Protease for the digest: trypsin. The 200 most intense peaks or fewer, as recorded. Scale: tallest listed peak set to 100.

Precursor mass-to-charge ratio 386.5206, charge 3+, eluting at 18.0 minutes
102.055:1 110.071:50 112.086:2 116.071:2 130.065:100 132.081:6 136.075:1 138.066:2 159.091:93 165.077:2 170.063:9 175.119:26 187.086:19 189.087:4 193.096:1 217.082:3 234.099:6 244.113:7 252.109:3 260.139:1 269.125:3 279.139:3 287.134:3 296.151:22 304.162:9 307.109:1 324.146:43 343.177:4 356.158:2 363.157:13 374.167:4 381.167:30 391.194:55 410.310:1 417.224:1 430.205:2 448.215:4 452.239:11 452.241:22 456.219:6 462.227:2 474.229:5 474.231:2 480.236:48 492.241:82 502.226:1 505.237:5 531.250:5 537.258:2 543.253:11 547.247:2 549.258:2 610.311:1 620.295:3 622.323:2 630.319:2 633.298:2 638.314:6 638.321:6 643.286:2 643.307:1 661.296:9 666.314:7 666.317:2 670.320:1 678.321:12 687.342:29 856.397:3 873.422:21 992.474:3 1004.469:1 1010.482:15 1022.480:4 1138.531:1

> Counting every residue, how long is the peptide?
The peptide is 9 residues long.

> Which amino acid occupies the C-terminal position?
Arginine, R.

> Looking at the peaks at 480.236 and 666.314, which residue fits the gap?
Difference 186.078, in line with tryptophan (W) (residue mass 186.079).

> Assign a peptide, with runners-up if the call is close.
#1 HWGVWTSER: 0.99

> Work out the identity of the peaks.
175.12 -> y1, 304.16 -> y2, 391.19 -> y3, 492.24 -> y4, 678.32 -> y5, 324.15 -> b2, 381.17 -> b3, 480.24 -> b4, 666.31 -> b5, 287.13 -> y2-NH3, 374.17 -> y3-NH3, 474.23 -> y4-H2O, 661.30 -> y5-NH3, 363.16 -> b3-H2O, 462.23 -> b4-H2O, 296.15 -> a2, 452.24 -> a4, 638.32 -> a5, 189.09 -> TS internal, 217.08 -> SE internal, 343.18 -> WGV internal, 102.06 -> imm(E), 110.07 -> imm(H), 112.09 -> imm(R-NH3), 159.09 -> imm(W)